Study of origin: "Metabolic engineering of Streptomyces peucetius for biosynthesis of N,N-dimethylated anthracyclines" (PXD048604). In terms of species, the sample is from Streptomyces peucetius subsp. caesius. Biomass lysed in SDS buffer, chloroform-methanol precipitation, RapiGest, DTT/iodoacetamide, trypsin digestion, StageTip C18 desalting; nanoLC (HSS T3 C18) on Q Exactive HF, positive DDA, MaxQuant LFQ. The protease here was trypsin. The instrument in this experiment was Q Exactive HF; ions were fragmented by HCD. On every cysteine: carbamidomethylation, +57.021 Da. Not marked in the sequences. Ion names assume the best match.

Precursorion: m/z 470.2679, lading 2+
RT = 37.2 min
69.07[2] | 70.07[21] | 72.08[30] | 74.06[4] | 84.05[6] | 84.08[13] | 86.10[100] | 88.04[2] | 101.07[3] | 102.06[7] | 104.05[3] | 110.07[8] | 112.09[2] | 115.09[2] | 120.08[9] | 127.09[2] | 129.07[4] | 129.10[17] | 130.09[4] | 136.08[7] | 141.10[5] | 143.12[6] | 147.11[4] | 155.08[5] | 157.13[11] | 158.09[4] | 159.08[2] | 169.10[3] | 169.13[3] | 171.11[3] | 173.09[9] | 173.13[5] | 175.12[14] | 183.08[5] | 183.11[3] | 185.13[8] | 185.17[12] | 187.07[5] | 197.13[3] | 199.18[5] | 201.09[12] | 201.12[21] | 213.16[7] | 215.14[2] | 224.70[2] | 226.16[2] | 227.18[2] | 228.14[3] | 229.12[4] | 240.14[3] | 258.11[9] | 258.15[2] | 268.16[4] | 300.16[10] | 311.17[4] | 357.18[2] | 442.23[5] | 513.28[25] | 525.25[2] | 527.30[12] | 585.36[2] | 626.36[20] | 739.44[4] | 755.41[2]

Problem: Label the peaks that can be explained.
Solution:
* 175.12 = y1
* 527.30 = y5
* 755.41 = y7
* 185.13 = b2
* 300.16 = b3
* 158.09 = y1-NH3
* 157.13 = a2
* 268.16 = internal LPG
* 70.07 = imm. P
* 74.06 = imm. T
* 86.10 = imm. L/I
* 88.04 = imm. D
* 112.09 = imm. R-NH3

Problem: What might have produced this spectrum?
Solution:
* ALDLPGTPR, 0.90

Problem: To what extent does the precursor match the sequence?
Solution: The mass error is +2.9 ppm, as the calculated m/z is 470.2665.

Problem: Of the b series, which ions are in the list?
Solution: b2 and b3.